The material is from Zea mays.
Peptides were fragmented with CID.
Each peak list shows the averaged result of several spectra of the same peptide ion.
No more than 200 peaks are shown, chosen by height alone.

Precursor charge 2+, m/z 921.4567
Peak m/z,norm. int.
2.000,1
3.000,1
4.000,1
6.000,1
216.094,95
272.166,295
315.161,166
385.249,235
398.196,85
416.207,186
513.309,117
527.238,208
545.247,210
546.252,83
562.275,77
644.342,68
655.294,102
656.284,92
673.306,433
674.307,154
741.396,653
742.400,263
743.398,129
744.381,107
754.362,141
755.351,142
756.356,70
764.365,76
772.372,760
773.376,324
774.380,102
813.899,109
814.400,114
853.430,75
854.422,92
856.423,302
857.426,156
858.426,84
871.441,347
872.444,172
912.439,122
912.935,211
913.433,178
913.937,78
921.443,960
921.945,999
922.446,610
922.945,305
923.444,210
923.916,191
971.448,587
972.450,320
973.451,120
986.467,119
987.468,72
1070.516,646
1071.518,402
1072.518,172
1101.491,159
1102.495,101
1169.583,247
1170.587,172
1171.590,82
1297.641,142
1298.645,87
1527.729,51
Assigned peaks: 272.166: y2 +PR | 385.249: y3 +I | 513.309: y4 +Q | 644.342: y5 +M | 741.396: y6 +P | 856.423: y7 +D | 971.448: y8 +D | 1070.516: y9 +V | 1169.583: y10 +V | 1297.641: y11 +Q | 1527.729: y13 +TE | 764.365: y13^2 | 813.899: y14^2 +V | 216.094: b2 +SQ | 315.161: b3 +V | 416.207: b4 +T | 545.247: b5 +E | 673.306: b6 +Q | 772.372: b7 +V | 871.441: b8 +V | 986.467: b9 +D | 1101.491: b10 +D | 398.196: b4-18 | 527.238: b5-18 | 655.294: b6-18 | 656.284: b6-17 | 754.362: b7-18 | 755.351: b7-17 | 853.430: b8-18 | 854.422: b8-17 | 744.381: a7 | 912.439: precursor-18^2 | 912.935: precursor-17^2 | 921.443: precursor^2 | 546.252: b5+i | 674.307: b6+i | 742.400: y6+i | 743.398: y6+2i | 756.356: b7-17+i | 773.376: b7+i | 774.380: b7+2i | 814.400: y14^2+i | 857.426: y7+i | 858.426: y7+2i | 872.444: b8+i | 913.433: precursor-17^2+i | 913.937: precursor-17^2+2i | 921.945: precursor^2+i | 922.446: precursor^2+2i | 922.945: precursor^2+3i | 972.450: y8+i | 973.451: y8+2i | 987.468: b9+i | 1071.518: y9+i | 1072.518: y9+2i | 1102.495: b10+i | 1170.587: y10+i | 1171.590: y10+2i | 1298.645: y11+i
Best hit: SQVTEQVVDDPMQIPR
ID confidence: 99%
PTMs: none
Elemental formula: C77H128N22O28S
Monoisotopic mass: 1840.8989 Da
Explained intensity: 97%
Cleavages seen: 13 of 15
Order not shown by the fragments: S1-Q2, P15-R16